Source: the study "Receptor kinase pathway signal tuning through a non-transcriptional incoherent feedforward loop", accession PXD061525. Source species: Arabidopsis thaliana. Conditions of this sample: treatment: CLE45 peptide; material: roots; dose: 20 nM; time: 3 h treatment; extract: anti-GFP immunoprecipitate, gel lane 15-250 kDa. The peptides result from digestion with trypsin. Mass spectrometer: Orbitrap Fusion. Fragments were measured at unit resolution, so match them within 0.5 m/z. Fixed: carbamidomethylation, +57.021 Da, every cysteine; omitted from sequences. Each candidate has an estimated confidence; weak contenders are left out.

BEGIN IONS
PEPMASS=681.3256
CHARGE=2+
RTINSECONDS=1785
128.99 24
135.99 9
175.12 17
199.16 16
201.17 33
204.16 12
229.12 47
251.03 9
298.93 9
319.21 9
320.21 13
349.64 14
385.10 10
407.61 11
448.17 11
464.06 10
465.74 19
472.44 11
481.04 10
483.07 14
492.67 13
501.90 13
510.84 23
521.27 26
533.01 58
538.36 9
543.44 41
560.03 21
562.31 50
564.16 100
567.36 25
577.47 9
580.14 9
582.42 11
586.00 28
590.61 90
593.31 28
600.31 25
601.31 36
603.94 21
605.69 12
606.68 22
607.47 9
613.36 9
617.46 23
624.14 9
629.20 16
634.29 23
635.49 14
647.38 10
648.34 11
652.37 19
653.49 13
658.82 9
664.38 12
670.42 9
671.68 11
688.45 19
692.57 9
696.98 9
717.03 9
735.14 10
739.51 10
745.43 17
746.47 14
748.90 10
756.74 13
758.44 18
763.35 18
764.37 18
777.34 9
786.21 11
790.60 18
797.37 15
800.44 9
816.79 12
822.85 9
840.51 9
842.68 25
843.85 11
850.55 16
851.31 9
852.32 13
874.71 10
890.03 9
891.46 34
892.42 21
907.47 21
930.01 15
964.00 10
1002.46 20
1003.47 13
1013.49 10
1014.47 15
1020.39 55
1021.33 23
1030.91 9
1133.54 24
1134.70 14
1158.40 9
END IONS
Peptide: DLLEKEGEEDGK
Match confidence: 99%
PTMs: none | Elemental formula: C56H92N14O25 | Calculated mass: 1360.6358 Da | Error: +0.6 ppm | Cleavages seen: 8 of 11 | Stretches of unproven order: D1-L2, G7-E8, G11-K12
Fragment matches: 1020.39: y9 | 229.12: b2 | 891.46: y8 | 201.17: a2 | 1133.54: y10 | 634.29: y6 | 510.84: y9²⁺ | 1021.33: y9 M+1 | 892.42: y8 M+1 | 1002.46: y9-H2O | 763.35: y7 | 1134.70: y10 M+1 | 204.16: y2 | 582.42: b5-NH3 | 448.17: y4 | 319.21: y3